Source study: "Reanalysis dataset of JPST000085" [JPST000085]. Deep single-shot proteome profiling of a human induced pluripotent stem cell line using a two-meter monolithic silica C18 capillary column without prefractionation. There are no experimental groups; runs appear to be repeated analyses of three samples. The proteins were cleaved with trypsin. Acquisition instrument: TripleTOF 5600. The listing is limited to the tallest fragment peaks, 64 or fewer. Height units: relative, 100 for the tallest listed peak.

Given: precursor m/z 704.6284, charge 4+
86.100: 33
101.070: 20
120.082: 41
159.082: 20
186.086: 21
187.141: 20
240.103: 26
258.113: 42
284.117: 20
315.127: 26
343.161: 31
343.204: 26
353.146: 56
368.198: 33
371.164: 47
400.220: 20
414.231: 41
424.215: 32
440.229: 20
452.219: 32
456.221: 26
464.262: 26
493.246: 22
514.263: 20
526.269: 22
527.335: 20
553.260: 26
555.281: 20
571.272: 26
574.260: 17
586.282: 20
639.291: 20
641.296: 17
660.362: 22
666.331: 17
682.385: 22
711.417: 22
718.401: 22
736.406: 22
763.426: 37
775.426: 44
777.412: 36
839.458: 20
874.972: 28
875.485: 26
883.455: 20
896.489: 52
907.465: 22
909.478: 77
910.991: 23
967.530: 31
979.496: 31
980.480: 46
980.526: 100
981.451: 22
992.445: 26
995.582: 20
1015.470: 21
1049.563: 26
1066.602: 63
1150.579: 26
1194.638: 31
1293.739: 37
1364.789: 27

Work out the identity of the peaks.
187.14 (y3^2 +ILK), 711.42 (y6 +HSN), 896.49 (y8 +NA), 995.58 (y9 +V), 1066.60 (y10 +A), 1194.64 (y11 +Q), 1293.74 (y12 +V), 1364.79 (y13 +A), 718.40 (y14^2 +A), 775.43 (y15^2 +N), 839.46 (y16^2 +Q), 874.97 (y17^2 +A), 571.27 (b6), 883.46 (b9 +LQA), 440.23 (y8-17^2), 353.15 (b4-18), 452.22 (b5-18), 553.26 (b6-18), 979.50 (b10-17), 1049.56 (b11-18), 101.07 (immonium Q)

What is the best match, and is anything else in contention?
(pyro)-QTASVTLQAIAAQNAAVQAVNAHSNILK
Est. probability: 0.99

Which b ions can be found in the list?
b6 and b9.